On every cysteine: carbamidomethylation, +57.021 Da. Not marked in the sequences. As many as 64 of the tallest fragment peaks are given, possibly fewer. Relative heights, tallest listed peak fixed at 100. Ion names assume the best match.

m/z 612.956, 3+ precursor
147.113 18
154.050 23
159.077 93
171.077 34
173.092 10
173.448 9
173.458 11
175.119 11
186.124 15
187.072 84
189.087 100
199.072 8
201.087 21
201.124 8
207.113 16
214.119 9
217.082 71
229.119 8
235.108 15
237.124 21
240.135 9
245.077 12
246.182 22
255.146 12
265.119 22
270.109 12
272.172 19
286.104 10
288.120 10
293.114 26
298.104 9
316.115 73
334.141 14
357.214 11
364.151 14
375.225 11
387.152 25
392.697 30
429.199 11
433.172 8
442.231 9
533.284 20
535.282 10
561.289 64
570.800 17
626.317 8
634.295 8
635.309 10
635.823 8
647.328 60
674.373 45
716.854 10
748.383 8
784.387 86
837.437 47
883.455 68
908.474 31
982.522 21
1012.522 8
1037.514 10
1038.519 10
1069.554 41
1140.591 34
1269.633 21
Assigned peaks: 175.119 -> y1 +R, 272.172 -> y2 +P, 533.284 -> y4 +FN, 647.328 -> y5 +N, 784.387 -> y6 +H, 392.697 -> y6^2, 883.455 -> y7 +V, 442.231 -> y7^2, 982.522 -> y8 +V, 1069.554 -> y9 +S, 535.282 -> y9^2, 1140.591 -> y10 +A, 570.800 -> y10^2, 1269.633 -> y11 +E, 716.854 -> y12^2 +Y, 217.082 -> b2 +SE, 255.146 -> y2-NH3, 626.317 -> y11-H2O^2, 199.072 -> b2-H2O, 286.104 -> b3-H2O, 387.152 -> b4-H2O, 189.087 -> a2, 159.077 -> internal-AS, 173.092 -> internal-EA-CO, 201.087 -> internal-EA, 237.124 -> internal-TY-CO, 265.119 -> internal-TY, 270.109 -> internal-EAS-H2O, 288.120 -> internal-EAS, 293.114 -> internal-YE, 357.214 -> internal-ASVV, 364.151 -> internal-YEA
Call: SESTYEASVVHNFNPR (very strong, 99%)
Monoisotopic mass: 1835.8438 Da; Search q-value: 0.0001; Taxon: Fusobacterium nucleatum; Observed mass: 1835.846 Da
Another precursor seems to contribute: DAEAYLGEEVK, 2+, precursor 612.29. Ions: 147.113 -> y1, 187.072 -> b2, 246.182 -> y2, 316.115 -> b3, 375.225 -> y3, 561.289 -> y5, 674.373 -> y6, 837.437 -> y7, 908.474 -> y8, 1037.514 -> y9

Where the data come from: In terms of species, the sample is from Fusobacterium nucleatum subsp. nucleatum ATCC 23726. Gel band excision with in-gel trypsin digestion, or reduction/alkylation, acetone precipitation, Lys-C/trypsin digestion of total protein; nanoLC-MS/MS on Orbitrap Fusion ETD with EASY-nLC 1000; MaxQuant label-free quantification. The proteins had been digested by trypsin. Instrument: Orbitrap Fusion, HCD.